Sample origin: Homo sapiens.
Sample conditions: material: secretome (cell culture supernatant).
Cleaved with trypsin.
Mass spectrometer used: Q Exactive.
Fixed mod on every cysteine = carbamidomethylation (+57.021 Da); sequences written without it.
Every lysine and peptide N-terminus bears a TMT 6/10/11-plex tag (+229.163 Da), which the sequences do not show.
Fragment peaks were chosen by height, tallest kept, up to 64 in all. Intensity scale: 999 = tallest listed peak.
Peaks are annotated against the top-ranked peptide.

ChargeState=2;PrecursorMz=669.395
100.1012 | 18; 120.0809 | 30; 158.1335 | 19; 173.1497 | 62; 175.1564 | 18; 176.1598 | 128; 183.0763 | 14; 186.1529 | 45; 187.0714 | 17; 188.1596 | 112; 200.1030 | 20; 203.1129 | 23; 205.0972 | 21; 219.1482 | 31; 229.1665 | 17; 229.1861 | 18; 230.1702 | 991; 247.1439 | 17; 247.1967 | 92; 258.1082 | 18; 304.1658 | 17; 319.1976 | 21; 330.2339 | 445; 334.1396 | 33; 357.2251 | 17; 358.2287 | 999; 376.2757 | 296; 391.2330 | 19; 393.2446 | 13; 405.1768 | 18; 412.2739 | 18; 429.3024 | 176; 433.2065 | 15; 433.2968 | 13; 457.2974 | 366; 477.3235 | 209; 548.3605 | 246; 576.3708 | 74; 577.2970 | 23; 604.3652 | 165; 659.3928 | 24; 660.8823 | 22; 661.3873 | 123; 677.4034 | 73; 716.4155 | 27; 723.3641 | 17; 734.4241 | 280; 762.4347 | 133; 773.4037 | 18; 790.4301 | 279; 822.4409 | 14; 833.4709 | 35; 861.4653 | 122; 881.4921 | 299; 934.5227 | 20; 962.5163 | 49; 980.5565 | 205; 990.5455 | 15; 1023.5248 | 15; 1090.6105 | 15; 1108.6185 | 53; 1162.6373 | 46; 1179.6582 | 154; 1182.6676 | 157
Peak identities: imm F = 120.0809 | internal GE = 187.0714 | internal FG = 205.0972 | internal VF-28 = 219.1482 | intact tag = 230.1702 | internal VF = 247.1439 | internal GEA = 258.1082 | internal VFG = 304.1658 | a1 = 330.2339 | internal FGE = 334.1396 | b1 = 358.2287 | y1 = 376.2757 | internal FGEA = 405.1768 | a2 = 429.3024 | internal VFGE = 433.2065 | b2 = 457.2974 | y2 = 477.3235 | y3 = 548.3605 | a3 = 576.3708 | b3 = 604.3652 | y4-18 = 659.3928 | precursor-17^2+ = 660.8823 | b4 = 661.3873 | y4 = 677.4034 | y5-18 = 716.4155 | y5 = 734.4241 | a5 = 762.4347 | b5-17 = 773.4037 | b5 = 790.4301 | a6 = 833.4709 | b6 = 861.4653 | y6 = 881.4921 | a7 = 934.5227 | b7 = 962.5163 | y7 = 980.5565
Possible peptides:
* QVFGEATK, 99%
Molecular formula: C55[13C]8H102N12[15N]2O17; Theoretical neutral mass: 1336.7756 Da; Protein match: Cathepsin D (CTSD, P07339); Protein positions: 177-184; Organism: Homo sapiens; Measured neutral mass: 1336.775 Da